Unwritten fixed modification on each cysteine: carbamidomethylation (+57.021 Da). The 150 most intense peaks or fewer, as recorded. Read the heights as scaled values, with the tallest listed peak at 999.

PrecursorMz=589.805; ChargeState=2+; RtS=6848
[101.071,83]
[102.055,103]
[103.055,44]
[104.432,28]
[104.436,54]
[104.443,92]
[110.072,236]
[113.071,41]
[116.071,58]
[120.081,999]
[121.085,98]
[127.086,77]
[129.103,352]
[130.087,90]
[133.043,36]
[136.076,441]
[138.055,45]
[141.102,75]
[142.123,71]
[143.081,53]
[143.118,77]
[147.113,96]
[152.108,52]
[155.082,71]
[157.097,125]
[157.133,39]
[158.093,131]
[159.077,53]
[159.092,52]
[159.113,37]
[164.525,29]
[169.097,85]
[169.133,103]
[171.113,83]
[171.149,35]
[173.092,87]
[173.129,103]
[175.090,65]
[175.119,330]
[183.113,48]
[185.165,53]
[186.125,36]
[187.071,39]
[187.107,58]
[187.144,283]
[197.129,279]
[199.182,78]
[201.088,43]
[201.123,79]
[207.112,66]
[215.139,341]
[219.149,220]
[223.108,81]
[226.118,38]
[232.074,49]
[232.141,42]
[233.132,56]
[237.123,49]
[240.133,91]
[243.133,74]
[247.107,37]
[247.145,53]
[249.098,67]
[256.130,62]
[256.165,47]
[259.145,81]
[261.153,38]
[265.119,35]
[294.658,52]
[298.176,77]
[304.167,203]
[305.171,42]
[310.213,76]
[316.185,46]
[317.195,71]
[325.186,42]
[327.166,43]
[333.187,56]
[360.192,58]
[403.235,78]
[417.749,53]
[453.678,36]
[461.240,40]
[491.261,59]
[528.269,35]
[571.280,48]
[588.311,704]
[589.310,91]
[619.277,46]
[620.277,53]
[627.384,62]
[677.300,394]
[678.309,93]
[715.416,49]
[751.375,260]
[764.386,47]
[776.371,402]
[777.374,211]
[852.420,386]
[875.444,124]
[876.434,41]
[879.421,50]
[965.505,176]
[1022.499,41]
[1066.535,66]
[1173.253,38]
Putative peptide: GVFVVGCE(me)AAR
Confidence in the match: 90%
Mods: methylation on E8
Molecular formula: C51H83N15O15S
Share of listed intensity explained: 33%
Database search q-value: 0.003
From protein: Glutamate dehydrogenase (gdhA, A0ABR4RHF3)
Neutral mass: 1177.595 Da
Residues the ladder does not order: G1-V2, C7-E8
Assigned peaks:
immonium F	120.081
y7	776.371
y6	677.300
a2	129.103
y1	175.119
y7 M+1	777.374
b3	304.167
y1-NH3	158.093
b2	157.097
y8	875.444
immonium F M+1	121.085
y6 M+1	678.309
b4	403.235
y3	317.195
y5	620.277
internal VVG	256.165
b3 M+1	305.171
y9	1022.499
immonium C(cam)	133.043

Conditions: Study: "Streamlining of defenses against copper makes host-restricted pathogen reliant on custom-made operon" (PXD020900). The sample comes from Bordetella bronchiseptica. The proteins had been digested by trypsin. The instrument in this experiment was Q Exactive.